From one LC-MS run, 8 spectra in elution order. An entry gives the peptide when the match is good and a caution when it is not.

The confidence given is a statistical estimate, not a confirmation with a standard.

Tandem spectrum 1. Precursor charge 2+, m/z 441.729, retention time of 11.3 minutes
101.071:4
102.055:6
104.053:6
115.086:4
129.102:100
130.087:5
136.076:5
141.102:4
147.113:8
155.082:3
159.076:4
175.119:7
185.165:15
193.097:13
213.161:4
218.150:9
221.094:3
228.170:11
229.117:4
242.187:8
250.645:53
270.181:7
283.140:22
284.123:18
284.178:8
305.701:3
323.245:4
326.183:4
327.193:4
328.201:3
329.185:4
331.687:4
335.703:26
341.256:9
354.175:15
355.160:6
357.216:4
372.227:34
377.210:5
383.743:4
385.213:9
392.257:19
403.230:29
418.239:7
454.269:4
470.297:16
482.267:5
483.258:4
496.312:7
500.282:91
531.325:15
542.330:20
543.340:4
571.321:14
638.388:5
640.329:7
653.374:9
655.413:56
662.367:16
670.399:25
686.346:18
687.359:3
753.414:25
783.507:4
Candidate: GYMLKDR (confidence 0.90)
What each peak is:
y1	175.119
y3	418.239
y4	531.325
y5	662.367
y5^2	331.687
b2	221.094
a2	193.097
Imm-M	104.053
Imm-Y	136.076
Another precursor seems to contribute: LKVEPADAPGQAK [z=3] - y1 147.113, y2 218.150, b2 242.187, b3 341.256, y4 403.230, b4 470.297, y5 500.282, y6 571.321, b6 638.388, y7 686.346, b7 753.414

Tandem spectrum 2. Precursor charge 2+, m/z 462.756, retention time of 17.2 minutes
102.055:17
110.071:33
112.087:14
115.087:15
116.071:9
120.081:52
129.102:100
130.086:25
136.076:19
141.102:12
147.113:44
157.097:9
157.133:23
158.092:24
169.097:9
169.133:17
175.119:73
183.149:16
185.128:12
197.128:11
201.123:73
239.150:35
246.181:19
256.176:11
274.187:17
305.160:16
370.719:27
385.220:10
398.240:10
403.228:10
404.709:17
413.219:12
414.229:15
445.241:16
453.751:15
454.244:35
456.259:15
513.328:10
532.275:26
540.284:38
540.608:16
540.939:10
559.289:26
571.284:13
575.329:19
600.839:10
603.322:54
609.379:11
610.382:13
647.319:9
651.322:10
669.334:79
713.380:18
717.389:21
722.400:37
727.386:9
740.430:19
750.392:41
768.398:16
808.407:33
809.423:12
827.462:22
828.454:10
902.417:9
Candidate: VREAFFR (confidence 0.99)
What each peak is:
y1	175.119
y4	540.284
y5	669.334
y6^2	413.219
b2	256.176
b3	385.220
b4	456.259
b5	603.322
b6	750.392
y1-NH3	158.092
y2-NH3	305.160
y5-H2O	651.322
y6-NH3	808.407
y6-NH3^2	404.709
b2-NH3	239.150
a5	575.329
a6	722.400
prec-H2O^2	453.751
prec-NH3^2	454.244
Imm-E	102.055
Imm-R-NH3	112.087
Imm-F	120.081

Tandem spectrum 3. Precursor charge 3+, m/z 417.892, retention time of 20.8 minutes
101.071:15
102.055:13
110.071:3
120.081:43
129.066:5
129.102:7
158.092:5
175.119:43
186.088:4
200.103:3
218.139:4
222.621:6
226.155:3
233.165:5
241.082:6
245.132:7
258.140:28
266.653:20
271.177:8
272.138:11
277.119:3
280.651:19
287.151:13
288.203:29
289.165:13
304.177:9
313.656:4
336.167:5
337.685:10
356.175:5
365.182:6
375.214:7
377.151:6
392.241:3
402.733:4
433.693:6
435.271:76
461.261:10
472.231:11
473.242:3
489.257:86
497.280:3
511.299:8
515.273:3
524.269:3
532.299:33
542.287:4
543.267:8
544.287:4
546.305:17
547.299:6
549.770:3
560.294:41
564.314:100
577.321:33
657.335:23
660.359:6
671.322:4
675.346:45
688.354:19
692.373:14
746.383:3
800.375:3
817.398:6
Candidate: FRANAQEFIR (confidence 0.99)
What each peak is:
y1	175.119
y2	288.203
y3	435.271
y3^2	218.139
y4	564.314
y5	692.373
b2	304.177
b3	375.214
b4	489.257
b4^2	245.132
b5	560.294
b5^2	280.651
b6	688.354
b7	817.398
y1-NH3	158.092
y2-NH3	271.177
y4-H2O	546.305
y5-NH3	675.346
y5-H2O^2	337.685
y6-NH3	746.383
y9-NH3^2	544.287
b2-NH3	287.151
b4-NH3	472.231
b5-H2O	542.287
b5-NH3	543.267
b5-NH3^2	272.138
b6-NH3	671.322
b6-NH3^2	336.167
b7-NH3	800.375
a4	461.261
a5	532.299
a6	660.359
AN internal	186.088
AQ internal	200.103
EF internal	277.119
Imm-Q	101.071
Imm-E	102.055
Imm-F	120.081

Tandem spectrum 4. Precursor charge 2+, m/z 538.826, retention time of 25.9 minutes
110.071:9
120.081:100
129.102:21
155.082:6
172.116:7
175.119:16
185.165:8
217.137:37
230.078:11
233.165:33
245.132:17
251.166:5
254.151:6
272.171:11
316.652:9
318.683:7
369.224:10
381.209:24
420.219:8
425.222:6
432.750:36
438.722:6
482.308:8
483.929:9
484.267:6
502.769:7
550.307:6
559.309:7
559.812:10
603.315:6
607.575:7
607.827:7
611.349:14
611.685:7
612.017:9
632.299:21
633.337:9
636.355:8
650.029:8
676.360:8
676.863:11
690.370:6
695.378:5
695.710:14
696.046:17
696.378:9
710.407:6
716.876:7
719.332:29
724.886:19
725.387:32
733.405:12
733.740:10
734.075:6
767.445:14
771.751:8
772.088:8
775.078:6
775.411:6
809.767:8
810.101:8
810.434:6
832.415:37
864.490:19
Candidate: VIPGVELPPR (confidence 0.99)
What each peak is:
y1	175.119
y2	272.171
y3	369.224
y4	482.308
y5	611.349
y7	767.445
y8	864.490
y8^2	432.750
a2	185.165

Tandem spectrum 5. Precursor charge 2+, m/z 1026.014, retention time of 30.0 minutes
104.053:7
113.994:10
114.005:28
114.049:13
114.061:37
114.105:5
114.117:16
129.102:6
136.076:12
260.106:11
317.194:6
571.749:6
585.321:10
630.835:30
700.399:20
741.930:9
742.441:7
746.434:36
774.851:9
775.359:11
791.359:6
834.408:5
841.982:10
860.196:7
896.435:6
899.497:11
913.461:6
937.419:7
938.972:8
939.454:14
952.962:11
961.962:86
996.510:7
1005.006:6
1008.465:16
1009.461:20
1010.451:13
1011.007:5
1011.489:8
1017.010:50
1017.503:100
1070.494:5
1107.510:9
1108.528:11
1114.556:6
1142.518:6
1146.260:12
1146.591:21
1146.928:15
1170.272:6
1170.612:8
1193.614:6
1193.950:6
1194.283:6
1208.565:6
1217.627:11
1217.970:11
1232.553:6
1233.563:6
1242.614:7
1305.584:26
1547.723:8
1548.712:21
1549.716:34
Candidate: SSGPISFDRGWDRMAGAIK (confidence 0.60); alternatively something else (confidence 0.40)
What each peak is:
y7	746.434
y11^2	630.835
y17^2	938.972
b8	791.359
b12	1305.584
b18^2	952.962
y1-H2O	129.102
prec-H2O^2	1017.010
prec-NH3^2	1017.503
MAG internal	260.106
Imm-M	104.053

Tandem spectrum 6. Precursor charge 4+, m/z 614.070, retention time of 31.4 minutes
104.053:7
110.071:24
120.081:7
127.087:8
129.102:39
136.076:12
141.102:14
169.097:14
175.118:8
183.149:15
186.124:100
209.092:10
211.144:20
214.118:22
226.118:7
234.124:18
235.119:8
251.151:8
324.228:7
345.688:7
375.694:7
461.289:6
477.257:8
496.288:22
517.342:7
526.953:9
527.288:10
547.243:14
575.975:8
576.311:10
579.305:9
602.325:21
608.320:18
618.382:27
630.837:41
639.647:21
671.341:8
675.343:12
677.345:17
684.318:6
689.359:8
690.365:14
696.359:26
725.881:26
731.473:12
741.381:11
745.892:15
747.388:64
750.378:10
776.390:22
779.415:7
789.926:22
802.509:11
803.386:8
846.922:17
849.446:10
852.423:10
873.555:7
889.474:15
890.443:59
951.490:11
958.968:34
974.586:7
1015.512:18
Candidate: NVPILHSSDVMGPDAEAYRILR (confidence 0.99)
What each peak is:
y1	175.118
y8^2	496.288
y10^2	602.325
y11^2	630.837
y12^2	696.359
y13^2	745.892
y15^2	846.922
y16^2	890.443
y17^2	958.968
y17^3	639.647
y18^2	1015.512
y18^3	677.345
y20^3	747.388
b2	214.118
a2	186.124
PI-CO internal	183.149
PI internal	211.144
LH internal	251.151
PIL internal	324.228
PILH internal	461.289
Imm-M	104.053
Imm-H	110.071
Imm-Y	136.076
Another precursor seems to contribute: NFKAEVYVLTKEEGGR [z=3] - y5 547.243, y6 675.343, b6 689.359, y7 776.390, b7 852.423, y8 889.474, b8 951.490

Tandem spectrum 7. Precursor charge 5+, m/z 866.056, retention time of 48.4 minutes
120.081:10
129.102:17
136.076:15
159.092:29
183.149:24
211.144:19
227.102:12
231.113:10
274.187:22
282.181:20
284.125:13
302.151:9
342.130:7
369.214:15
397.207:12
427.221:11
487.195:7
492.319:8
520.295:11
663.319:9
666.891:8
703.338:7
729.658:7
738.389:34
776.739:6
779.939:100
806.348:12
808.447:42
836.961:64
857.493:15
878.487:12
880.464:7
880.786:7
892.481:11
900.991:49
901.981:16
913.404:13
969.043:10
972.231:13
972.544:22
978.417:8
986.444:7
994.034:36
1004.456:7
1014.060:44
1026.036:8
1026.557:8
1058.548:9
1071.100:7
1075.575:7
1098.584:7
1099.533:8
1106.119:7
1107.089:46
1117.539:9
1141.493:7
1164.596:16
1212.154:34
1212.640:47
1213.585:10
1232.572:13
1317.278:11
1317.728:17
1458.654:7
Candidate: IFGDMVGEEYALSPLAPIPDALPTDPAKVALGYKLFHDVR (confidence 0.60); alternatively something else (confidence 0.40)
What each peak is:
y2	274.187
y15^2	857.493
y18^2	1014.060
y20^2	1106.119
y22^2	1212.154
y22^3	808.447
y24^3	878.487
b6	663.319
b9	978.417
b10	1141.493
PLA internal	282.181
PDA internal	284.125
ALSP internal	369.214
IPDA internal	397.207
LPTD internal	427.221
PLAPI internal	492.319
Imm-F	120.081
Imm-Y	136.076

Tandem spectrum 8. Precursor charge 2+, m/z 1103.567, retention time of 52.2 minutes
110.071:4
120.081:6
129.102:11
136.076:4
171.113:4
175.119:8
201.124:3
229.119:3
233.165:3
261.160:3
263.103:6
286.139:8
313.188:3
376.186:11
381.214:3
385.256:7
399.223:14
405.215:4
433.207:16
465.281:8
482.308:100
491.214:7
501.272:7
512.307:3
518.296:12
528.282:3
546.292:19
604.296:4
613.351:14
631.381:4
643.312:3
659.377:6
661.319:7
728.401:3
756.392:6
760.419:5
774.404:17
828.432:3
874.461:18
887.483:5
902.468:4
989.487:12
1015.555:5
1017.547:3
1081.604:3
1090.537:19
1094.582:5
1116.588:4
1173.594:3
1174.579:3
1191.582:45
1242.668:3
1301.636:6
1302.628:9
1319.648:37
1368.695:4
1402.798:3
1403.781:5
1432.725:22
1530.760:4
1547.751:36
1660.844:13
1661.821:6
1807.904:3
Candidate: LGIDFLDLQTTDNFMPPLR (confidence 0.98)
What each peak is:
y1	175.119
y3	385.256
y4	482.308
y5	613.351
y6	760.419
y7	874.461
y8	989.487
y9	1090.537
y10	1191.582
y11	1319.648
y12	1432.725
y13	1547.751
y14	1660.844
y15	1807.904
b2	171.113
b4	399.223
b5	546.292
b6	659.377
b7	774.404
b8	887.483
b9	1015.555
b10	1116.588
y4-NH3	465.281
y11-H2O	1301.636
b4-H2O	381.214
b5-H2O	528.282
b7-H2O	756.392
a5	518.296
a6	631.381
ID-CO internal	201.124
ID internal	229.119
FL-CO internal	233.165
FL internal	261.160
DF internal	263.103
GID internal	286.139
IDF internal	376.186
GIDF internal	433.207
DFLD internal	491.214
Imm-F	120.081

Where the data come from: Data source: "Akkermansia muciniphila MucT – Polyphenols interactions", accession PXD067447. Organism(s): Akkermansia muciniphila ATCC BAA-835. Experimental condition: strain: MucT (ATCC BAA-835); material: cells; medium: basal medium; treatment: vehicle control; time: 21 h. The protein sample was treated with trypsin for digestion. MS/MS on Orbitrap Exploris 480, fragmentation by HCD.